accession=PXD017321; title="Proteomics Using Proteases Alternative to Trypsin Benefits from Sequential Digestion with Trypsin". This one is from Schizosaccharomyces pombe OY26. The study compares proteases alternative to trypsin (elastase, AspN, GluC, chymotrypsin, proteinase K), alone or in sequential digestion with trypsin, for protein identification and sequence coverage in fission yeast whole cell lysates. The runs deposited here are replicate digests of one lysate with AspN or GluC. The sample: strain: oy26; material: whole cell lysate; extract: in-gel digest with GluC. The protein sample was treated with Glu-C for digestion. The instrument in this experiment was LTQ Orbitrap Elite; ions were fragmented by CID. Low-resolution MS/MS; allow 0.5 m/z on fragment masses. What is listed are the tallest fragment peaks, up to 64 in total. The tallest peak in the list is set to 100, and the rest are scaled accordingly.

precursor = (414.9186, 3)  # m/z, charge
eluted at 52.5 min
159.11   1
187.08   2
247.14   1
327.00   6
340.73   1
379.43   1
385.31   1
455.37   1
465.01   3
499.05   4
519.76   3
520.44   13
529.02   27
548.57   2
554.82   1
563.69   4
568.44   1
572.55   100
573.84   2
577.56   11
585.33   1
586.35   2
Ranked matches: {"VSQNVIKKVVE": 0.99}
Modifications: none | Molecular formula: C55H99N15O17 | Precursor error: -0.3 ppm | Intensity explained: 73% | Bond coverage: 5 of 10 | Source protein: Curved DNA-binding protein (cdb4, Q09184) | Species: Schizosaccharomyces pombe | Observed mass: 1241.734 Da | Stretches of unproven order: N4-V9
Interpreted peaks:
159.11   1 (none)
187.08   2 (none)
247.14   1 (none)
327.00   6 (none)
340.73   1 (none)
379.43   1 (none)
385.31   1 (none)
455.37   1 (none)
465.01   3 (y(8)^2)
499.05   4 (b(9)^2)
519.76   3 (y(9)-H2O^2)
520.44   13 (none)
529.02   27 (y(9)^2)
548.57   2 (b(10)^2)
554.82   1 (none)
563.69   4 (none)
568.44   1 (none)
572.55   100 (y(10)^2)
573.84   2 (none)
577.56   11 (none)
585.33   1 (none)
586.35   2 (none)